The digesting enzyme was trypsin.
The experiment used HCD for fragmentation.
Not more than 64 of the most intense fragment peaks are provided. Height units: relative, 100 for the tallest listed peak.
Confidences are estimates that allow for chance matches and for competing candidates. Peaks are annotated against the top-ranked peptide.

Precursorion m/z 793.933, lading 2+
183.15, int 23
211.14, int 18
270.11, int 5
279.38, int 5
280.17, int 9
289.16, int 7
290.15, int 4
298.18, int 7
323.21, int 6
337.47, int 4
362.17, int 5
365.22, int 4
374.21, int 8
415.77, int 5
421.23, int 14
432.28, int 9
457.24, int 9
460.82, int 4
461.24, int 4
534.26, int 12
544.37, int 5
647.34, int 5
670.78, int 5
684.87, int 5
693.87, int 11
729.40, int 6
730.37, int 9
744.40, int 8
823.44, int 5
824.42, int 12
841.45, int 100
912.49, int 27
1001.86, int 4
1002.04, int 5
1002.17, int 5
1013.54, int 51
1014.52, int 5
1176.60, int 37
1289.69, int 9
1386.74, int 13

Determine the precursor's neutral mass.
1585.851 Da, from (m/z − 1.00728) × 2.

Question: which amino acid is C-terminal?
R, arginine.

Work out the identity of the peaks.
289.16 = y2 +NR, 647.34 = y5 +KTE, 744.40 = y6 +P, 841.45 = y7 +P, 421.23 = y7^2, 912.49 = y8 +A, 1013.54 = y9 +T, 1176.60 = y10 +Y, 1289.69 = y11 +L, 1386.74 = y12 +P, 693.87 = y12^2, 298.18 = b3 +ISP, 823.44 = y7-H2O, 824.42 = y7-NH3, 280.17 = b3-H2O, 183.15 = internal PL-CO, 211.14 = internal PL, 323.21 = internal PPK, 374.21 = internal PLY, 461.24 = internal SPLY

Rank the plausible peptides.
1. ISPLYTAPPKTENR, high, 99%

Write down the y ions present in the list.
y2, y5, y6, y7, y8, y9, y10, y11 and y12.